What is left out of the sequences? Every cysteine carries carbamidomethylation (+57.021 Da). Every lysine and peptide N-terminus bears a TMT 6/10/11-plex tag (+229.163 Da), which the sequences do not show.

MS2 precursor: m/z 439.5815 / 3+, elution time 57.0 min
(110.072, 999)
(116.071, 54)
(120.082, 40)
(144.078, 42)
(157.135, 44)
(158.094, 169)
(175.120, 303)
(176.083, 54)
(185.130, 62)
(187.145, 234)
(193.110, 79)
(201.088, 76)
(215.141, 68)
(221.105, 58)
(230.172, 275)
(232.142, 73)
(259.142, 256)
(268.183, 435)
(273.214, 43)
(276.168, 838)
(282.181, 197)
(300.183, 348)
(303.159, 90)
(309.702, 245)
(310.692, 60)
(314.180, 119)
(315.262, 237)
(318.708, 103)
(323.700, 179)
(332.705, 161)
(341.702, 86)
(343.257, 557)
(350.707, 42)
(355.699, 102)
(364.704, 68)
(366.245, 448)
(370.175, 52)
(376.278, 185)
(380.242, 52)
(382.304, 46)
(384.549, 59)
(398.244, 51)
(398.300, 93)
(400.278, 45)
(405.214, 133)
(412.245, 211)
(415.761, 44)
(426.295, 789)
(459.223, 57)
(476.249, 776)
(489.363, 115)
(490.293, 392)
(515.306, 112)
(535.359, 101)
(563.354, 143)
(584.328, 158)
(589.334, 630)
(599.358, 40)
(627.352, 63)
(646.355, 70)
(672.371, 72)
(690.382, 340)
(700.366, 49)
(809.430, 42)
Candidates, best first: {"LM[+15.9949]HTLAETR": "very strong"}
Elemental formula: C53[13C]4H98N15[15N]O17S; Cleavages seen: 8 of 8; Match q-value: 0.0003; Organism: Desulfitobacterium hafniense; Observed mass: 1315.723 Da; Cleavage: one end was not made by the enzyme; Order taken from the database: none
Ions assigned: 110.072: Imm-H, 157.135: int(LA-CO), 158.094: y1-NH3, 175.120: y1, 185.130: int(LA), 187.145: int(TL-CO), 201.088: int(AE), 215.141: int(TL), 230.172: tag ion, 259.142: y2-NH3, 276.168: y2, 314.180: b3++, 315.262: a1, 343.257: b1, 355.699: b4-H2O++, 364.704: b4++, 405.214: y3, 412.245: b5-H2O++, 426.295: b2-CH4SO, 459.223: y4-NH3, 476.249: y4, 490.293: b2, 563.354: b3-CH4SO, 589.334: y5, 599.358: a3, 627.352: b3, 672.371: y6-H2O, 690.382: y6, 809.430: y7-H2O

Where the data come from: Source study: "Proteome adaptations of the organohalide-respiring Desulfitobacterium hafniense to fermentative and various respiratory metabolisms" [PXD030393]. organism=Desulfitobacterium hafniense DCB-2. Conditions of this sample: strain: DCB-2; material: cells; extract: OFF-Gel peptide fraction; fraction: 09. The peptides come from proteins digested with trypsin. Fragmentation by HCD; spectra measured on Orbitrap Fusion Lumos.